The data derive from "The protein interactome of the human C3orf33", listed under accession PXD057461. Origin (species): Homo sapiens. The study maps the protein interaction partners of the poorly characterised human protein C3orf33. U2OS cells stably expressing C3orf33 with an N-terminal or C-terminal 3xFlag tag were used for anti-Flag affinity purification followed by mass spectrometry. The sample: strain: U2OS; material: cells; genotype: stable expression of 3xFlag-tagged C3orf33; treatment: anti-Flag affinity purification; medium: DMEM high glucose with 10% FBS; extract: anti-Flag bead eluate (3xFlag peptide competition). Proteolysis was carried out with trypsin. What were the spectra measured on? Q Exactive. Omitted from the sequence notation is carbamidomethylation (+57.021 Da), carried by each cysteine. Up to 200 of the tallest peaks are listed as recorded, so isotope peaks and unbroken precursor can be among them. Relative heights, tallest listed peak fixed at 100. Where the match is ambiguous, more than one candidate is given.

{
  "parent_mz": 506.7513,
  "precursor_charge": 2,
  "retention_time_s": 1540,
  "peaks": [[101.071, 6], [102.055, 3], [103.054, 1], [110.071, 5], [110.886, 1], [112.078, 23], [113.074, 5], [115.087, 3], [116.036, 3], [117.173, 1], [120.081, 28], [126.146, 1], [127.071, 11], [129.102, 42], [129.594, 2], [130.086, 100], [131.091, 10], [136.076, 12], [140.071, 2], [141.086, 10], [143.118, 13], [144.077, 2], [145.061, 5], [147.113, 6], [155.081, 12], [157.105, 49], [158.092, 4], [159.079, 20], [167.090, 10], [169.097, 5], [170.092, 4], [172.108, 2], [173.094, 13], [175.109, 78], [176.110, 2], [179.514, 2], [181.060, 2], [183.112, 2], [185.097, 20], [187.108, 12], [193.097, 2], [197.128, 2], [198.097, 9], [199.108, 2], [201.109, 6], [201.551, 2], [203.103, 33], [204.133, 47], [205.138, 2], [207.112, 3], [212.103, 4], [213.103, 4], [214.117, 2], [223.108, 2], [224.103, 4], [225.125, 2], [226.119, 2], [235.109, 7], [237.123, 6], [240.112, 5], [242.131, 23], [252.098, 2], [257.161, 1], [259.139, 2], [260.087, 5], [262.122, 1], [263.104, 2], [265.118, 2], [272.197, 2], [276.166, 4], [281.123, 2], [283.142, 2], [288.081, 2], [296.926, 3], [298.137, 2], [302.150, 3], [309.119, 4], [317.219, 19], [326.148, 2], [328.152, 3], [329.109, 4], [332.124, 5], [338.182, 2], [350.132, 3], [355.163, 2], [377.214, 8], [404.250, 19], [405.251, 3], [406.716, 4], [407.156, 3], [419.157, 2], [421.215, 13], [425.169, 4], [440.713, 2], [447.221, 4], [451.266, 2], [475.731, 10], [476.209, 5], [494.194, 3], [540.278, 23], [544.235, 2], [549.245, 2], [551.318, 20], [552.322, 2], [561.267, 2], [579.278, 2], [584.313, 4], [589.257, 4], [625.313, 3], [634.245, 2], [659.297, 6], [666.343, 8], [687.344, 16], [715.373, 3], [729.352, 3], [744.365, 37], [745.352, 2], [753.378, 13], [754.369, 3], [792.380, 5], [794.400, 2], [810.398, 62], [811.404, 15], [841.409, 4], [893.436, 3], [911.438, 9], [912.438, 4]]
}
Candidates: no reliable match